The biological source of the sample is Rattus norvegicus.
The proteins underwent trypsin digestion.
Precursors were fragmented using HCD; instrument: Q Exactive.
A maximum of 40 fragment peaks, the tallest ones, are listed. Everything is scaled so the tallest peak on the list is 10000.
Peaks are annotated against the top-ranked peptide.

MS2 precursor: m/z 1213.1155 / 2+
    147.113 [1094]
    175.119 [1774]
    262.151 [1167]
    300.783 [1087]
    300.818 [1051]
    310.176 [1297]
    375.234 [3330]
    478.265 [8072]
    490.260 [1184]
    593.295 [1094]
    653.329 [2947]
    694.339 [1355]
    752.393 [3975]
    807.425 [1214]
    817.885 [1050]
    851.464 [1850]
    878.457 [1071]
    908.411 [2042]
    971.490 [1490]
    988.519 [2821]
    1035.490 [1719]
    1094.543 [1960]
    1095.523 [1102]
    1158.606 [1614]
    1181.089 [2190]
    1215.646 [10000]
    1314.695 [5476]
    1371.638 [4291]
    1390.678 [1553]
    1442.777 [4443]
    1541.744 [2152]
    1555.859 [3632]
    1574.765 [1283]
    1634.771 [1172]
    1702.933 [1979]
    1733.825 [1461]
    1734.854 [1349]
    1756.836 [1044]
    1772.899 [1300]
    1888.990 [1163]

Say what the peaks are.
175.119: y1 +R
262.151: y2 +S
375.234: y3 +I
490.260: y4 +D
653.329: y5 +Y
752.393: y6 +V
851.464: y7 +V
988.519: y8 +H
1215.646: y11 +GGI
1442.777: y13 +QV
1555.859: y14 +L
1702.933: y15 +F
1888.990: y17 +GE
1574.765: b15
1772.899: b17 +VV
971.490: y8-NH3
1094.543: y20-NH3^2

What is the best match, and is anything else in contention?
YGQSTGEFLQVGGIHVVYDISR, 0.99
Likely co-fragmented peptide: MKGYSFGHPSSVAGEVVFNTGLGGYSEALTDPAYK [z=3] - y1 147.113, y2 310.176, y4 478.265, y5 593.295, y6 694.339, y7 807.425, y8 878.457, b8 908.411, y13 1371.638, y15 1541.744, b16 1634.771, b17 1733.825, y17 1756.836